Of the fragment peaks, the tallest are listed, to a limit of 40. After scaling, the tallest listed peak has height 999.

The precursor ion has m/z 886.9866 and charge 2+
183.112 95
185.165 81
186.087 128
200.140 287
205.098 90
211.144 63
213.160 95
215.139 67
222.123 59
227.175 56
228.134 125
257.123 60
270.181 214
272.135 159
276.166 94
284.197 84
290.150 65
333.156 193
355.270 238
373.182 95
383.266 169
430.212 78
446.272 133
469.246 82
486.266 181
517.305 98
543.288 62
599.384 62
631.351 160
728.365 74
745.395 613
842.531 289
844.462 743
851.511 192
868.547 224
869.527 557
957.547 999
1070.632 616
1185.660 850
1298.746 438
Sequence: AAFGQLDILVNNAGITR, probability 99%
Chemical formula: C78H129N23O24 | Precursor mass error: +0.3 ppm | Share of listed intensity explained: 62% | Bonds covered: 11 of 16 | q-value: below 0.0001 | Organism: Priestia megaterium
Labelled peaks: 185.165 [internal LV-CO] | 186.087 [internal GQ] | 205.098 [internal FG] | 213.160 [internal LV] | 215.139 [internal IT] | 227.175 [internal IL] | 276.166 [y2] | 290.150 [b3] | 333.156 [internal FGQ] | 446.272 [y4] | 517.305 [y5] | 631.351 [y6] | 728.365 [y7-NH3] | 745.395 [y7] | 844.462 [y8] | 957.547 [y9] | 1070.632 [y10] | 1185.660 [y11] | 1298.746 [y12]

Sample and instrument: Organism: Priestia megaterium NBRC 15308 = ATCC 14581. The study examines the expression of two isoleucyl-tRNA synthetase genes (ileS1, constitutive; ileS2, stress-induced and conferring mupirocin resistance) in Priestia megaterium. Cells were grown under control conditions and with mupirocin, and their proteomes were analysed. Conditions of this sample: strain: NBRC 15308 (ATCC 14581). Digested with trypsin. Acquired on Q Exactive.